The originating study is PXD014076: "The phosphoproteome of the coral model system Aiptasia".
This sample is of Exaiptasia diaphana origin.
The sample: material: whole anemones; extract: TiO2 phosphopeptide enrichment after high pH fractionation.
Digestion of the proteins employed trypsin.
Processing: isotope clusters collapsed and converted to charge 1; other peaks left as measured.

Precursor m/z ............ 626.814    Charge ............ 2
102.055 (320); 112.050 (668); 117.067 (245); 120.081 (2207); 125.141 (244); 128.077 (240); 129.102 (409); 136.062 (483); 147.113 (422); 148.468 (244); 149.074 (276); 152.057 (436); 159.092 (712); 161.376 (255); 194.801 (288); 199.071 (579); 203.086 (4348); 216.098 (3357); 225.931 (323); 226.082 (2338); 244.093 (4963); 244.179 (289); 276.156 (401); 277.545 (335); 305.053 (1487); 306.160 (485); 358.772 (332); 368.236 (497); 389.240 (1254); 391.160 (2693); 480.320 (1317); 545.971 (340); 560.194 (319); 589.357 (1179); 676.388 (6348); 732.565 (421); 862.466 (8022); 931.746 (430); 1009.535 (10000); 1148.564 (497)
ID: NEFWSSLLEK, near certain, 99%
Formula: C58H85N13O18; Calculated mass: 1251.6136 Da; Residues the ladder does not order: N1-E2, S6-L7
Matched peaks: 147.113 y1 | 276.156 y2 | 389.240 y3 | 589.357 y5 | 676.388 y6 | 862.466 y7 | 1009.535 y8 | 244.093 b2 | 391.160 b3 | 129.102 y1-H2O | 226.082 b2-H2O | 216.098 a2 | 102.055 imm E | 120.081 imm F | 159.092 imm W